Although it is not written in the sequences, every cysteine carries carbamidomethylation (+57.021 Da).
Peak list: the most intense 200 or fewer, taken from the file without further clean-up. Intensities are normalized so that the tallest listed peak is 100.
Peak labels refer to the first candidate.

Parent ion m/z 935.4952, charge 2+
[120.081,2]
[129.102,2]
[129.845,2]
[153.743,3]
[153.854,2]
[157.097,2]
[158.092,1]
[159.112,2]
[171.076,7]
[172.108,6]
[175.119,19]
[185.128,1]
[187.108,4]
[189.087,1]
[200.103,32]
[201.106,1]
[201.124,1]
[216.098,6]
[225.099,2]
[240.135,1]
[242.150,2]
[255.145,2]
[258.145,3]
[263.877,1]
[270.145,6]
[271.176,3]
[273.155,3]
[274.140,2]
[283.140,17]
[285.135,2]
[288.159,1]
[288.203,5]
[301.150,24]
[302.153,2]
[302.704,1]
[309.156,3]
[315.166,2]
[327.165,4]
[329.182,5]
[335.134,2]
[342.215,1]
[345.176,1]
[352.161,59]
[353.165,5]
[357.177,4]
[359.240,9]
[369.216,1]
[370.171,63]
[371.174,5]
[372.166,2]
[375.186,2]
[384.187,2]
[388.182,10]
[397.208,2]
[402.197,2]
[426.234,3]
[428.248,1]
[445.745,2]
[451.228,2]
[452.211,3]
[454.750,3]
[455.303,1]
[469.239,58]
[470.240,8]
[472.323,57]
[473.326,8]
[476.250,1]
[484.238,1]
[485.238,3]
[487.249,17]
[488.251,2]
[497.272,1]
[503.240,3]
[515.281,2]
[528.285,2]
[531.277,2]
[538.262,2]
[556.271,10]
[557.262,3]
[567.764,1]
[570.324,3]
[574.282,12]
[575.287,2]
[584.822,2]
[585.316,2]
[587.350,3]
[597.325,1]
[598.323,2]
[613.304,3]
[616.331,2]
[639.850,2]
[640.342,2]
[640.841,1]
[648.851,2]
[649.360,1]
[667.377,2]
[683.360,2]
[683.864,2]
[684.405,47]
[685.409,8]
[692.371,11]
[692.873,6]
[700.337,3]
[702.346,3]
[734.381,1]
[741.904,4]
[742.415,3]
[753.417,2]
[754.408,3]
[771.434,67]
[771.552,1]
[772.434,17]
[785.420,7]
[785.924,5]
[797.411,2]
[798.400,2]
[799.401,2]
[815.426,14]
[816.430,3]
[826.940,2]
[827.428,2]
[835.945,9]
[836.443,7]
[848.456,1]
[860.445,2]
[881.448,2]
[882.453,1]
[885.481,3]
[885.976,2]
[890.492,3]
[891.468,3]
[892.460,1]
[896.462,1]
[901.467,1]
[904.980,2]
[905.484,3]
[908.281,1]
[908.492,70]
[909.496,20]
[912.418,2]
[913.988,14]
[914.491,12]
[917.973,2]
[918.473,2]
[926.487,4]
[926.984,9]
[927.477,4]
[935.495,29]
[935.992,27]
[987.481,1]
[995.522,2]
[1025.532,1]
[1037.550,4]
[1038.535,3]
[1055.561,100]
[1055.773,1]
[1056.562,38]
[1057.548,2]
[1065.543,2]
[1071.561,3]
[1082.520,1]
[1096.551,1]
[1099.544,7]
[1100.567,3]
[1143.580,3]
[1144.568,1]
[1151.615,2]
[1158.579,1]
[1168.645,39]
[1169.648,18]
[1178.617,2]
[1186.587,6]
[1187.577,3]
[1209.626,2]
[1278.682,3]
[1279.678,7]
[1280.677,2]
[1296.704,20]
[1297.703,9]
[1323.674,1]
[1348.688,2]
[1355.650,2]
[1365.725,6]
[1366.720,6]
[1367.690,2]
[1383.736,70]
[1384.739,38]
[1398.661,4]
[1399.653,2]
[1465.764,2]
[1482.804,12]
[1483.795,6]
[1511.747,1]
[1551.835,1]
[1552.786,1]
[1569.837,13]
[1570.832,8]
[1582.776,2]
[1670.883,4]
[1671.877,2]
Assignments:
1055.561  y(9)
908.492  y(8)
1383.736  y(12)
771.434  y(7)
370.171  b(4)-H2O
469.239  b(5)-H2O
472.323  y(4)
684.405  y(6)
1168.645  y(10)
1384.739  y(12) isotope
1056.562  y(9) isotope
200.103  b(2)
935.495  precursor++
935.992  precursor++ isotope
301.150  b(3)
909.496  y(8) isotope
1296.704  y(11)
175.119  y(1)
1169.648  y(10) isotope
283.140  b(3)-H2O
772.434  y(7) isotope
487.249  b(5)
815.426  b(8)
1569.837  y(14)
1482.804  y(13)
574.282  b(6)
692.371  y(12)++
388.182  b(4)
556.271  b(6)-H2O
926.984  precursor-NH3++
359.240  y(3)
1297.703  y(11) isotope
835.945  y(15)++
1570.832  y(14) isotope
473.326  y(4) isotope
470.240  b(5)-H2O isotope
685.409  y(6) isotope
1099.544  b(10)
836.443  y(15)++ isotope
171.076  TS-H2O internal
785.420  y(14)++
1279.678  y(11)-NH3
216.098  SQ internal
1186.587  b(11)
1483.795  y(13) isotope
1366.720  y(12)-NH3
1365.725  y(12)-H2O
692.873  y(12)++ isotope
172.108  a(2)
371.174  b(4)-H2O isotope
288.203  y(2)
329.182  SQI internal
785.924  y(14)++ isotope
741.904  y(13)++
1398.661  b(13)
1037.550  y(9)-H2O
926.487  precursor-H2O++
1670.883  y(15)
187.108  SV internal
1038.535  y(9)-NH3
891.468  y(8)-NH3
754.408  y(7)-NH3
273.155  a(3)
816.430  b(8) isotope
1278.682  y(11)-H2O
1071.561  a(10)
271.176  y(2)-NH3
885.481  y(16)++
702.346  b(7)
587.350  y(5)
570.324  y(5)-NH3
454.750  y(8)++
640.342  y(11)-NH3++
402.197  SVSQ internal
375.186  TSVS internal
1399.653  b(13) isotope
639.850  y(11)-H2O++
528.285  y(9)++
753.417  y(7)-H2O
1671.877  y(15) isotope
315.166  VSQ internal
667.377  y(6)-NH3
274.140  SVS internal
1280.677  y(11)-NH3 isotope
372.166  FHS internal
683.360  y(12)-H2O++
798.400  b(8)-NH3
683.864  y(12)-H2O++ isotope
488.251  b(5) isotope
285.135  FH internal
799.401  b(8)-NH3 isotope
648.851  y(11)++
1151.615  y(10)-NH3
1465.764  y(13)-NH3
120.081  imm. F
827.428  y(15)-NH3++
302.153  b(3) isotope
159.112  SV-CO internal
584.822  y(10)++
225.099  HS internal
397.208  PDLA internal
797.411  b(8)-H2O
885.976  y(16)++ isotope
575.287  b(6) isotope
826.940  y(15)-H2O++
242.150  QI internal
445.745  y(8)-H2O++
1582.776  b(15)
342.215  y(3)-NH3
476.250  SQIF internal
1082.520  b(10)-NH3
428.248  VSQI internal
189.087  TS internal
1511.747  b(14)
201.106  b(2) isotope
158.092  y(1)-NH3
201.124  VT internal
1551.835  y(14)-H2O
185.128  LA internal
640.841  y(11)-NH3++ isotope
Rank 1: (+43.01)-GVTSVSQIFHSPDLAIR
Conf.: highly likely, 90%
Mods: carbamylation on the N-terminus
Chemical formula: C82H132N24O26
Calculated mass: 1868.9745 Da
Precursor error: +0.7 ppm
Matched intensity: 85%
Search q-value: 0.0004
From protein: Plasma protease C1 inhibitor (SERPING1, P05155)

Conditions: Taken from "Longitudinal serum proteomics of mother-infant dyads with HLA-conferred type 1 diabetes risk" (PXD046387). Derived from Homo sapiens. Recorded for this sample: material: serum; clinical group: HLA-conferred type 1 diabetes risk. Enzyme: trypsin. Spectra were acquired by HCD fragmentation; the instrument was Q Exactive HF.